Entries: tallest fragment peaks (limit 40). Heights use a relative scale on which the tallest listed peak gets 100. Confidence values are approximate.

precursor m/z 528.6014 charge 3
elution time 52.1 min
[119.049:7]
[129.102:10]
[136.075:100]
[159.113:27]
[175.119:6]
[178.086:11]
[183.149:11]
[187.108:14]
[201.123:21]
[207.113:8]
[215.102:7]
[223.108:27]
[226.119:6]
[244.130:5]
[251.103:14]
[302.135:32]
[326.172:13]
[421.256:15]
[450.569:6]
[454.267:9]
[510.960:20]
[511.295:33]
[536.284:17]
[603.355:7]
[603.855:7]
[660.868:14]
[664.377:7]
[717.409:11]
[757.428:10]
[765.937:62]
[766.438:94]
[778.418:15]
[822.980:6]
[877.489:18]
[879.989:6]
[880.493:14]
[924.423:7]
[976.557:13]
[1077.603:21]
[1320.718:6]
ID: AYPTVKFYFYER
Probability correct: 60%
Next best: -
Marked peaks:
[119.049:7] = none
[129.102:10] = none
[136.075:100] = imm Y
[159.113:27] = none
[175.119:6] = y1
[178.086:11] = none
[183.149:11] = none
[187.108:14] = none
[201.123:21] = none
[207.113:8] = a2
[215.102:7] = none
[223.108:27] = none
[226.119:6] = none
[244.130:5] = none
[251.103:14] = none
[302.135:32] = none
[326.172:13] = none
[421.256:15] = none
[450.569:6] = y10³⁺
[454.267:9] = none
[510.960:20] = none
[511.295:33] = none
[536.284:17] = none
[603.355:7] = none
[603.855:7] = none
[660.868:14] = none
[664.377:7] = none
[717.409:11] = none
[757.428:10] = none
[765.937:62] = none
[766.438:94] = none
[778.418:15] = none
[822.980:6] = none
[877.489:18] = none
[879.989:6] = none
[880.493:14] = none
[924.423:7] = y6
[976.557:13] = none
[1077.603:21] = none
[1320.718:6] = none
Looks chimeric with: YSVDIPLDKTVVNKDVFR (4+), giving 251.10: b2; 421.26: y3; 536.28: y4; 664.38: y5; 778.42: y6; 877.49: y7; 976.56: y8; 1077.60: y9; 1320.72: y11

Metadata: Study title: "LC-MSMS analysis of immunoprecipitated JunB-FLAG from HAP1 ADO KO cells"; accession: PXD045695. The biological source of the sample is Homo sapiens. Sample conditions: strain: HAP1; material: cells; genotype: ADO knockout, transfected with JUNB-FLAG plasmid; health: chronic myelogenous leukemia derived cell line; treatment: non-targeting control siRNA; dose: 25 nM siRNA; medium: IMDM; extract: JUNB-FLAG immunoprecipitation (Flag-Trap), Arg-C digest. MS instrument: Orbitrap Eclipse | fragmentation: HCD.